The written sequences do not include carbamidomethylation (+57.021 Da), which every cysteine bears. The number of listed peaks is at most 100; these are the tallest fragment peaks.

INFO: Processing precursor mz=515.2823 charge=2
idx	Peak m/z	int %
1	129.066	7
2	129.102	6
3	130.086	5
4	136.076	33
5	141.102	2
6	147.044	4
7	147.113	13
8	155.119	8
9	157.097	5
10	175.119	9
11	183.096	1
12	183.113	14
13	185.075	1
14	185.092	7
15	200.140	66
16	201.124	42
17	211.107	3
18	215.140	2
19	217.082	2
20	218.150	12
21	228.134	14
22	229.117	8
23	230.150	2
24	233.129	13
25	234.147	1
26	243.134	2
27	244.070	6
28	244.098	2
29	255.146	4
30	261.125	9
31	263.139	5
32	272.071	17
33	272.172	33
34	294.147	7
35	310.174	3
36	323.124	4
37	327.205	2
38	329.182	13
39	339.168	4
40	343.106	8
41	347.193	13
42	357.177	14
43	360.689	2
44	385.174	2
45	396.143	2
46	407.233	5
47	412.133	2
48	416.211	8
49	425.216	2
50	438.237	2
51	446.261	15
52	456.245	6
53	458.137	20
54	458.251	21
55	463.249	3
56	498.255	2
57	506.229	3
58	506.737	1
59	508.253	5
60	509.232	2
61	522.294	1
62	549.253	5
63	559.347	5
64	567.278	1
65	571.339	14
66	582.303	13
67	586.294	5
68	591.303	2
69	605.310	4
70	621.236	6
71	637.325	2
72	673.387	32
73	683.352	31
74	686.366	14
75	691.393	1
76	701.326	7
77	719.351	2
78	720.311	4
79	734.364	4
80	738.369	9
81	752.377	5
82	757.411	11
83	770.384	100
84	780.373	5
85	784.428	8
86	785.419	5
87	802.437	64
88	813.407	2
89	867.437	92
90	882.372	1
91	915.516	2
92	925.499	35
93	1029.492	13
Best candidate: NLENLVEAK [near certain]
Modifications: none
Theoretical neutral mass: 1028.5502 Da
Order not fixed by the main ion series: none
Peaks accounted for: y1 at 147.113; y2 at 218.150; y3 at 347.193; y4 at 446.261; y5 at 559.347; y6 at 673.387; y7 at 802.437; y8 at 915.516; b2 at 228.134; b3 at 357.177; y1-H2O at 129.102; y1-NH3 at 130.086; y2-NH3 at 201.124; y7-H2O at 784.428; b2-NH3 at 211.107; b3-H2O at 339.168; b5-NH3 at 567.278; a2 at 200.140; a3 at 329.182; int. NLV at 327.205; int. ENLV at 456.245

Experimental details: The study's record names Spodoptera frugiperda and Trichoplusia ni. Conditions of this sample: strain: High Five; material: cells; extract: tryptic peptides, high pH reversed-phase prefractionated; method: MaxQuant Andromeda peak list, HCD FTMS. Protease for the digest: trypsin. Processing: isotope clusters collapsed and converted to charge 1; other peaks left as measured.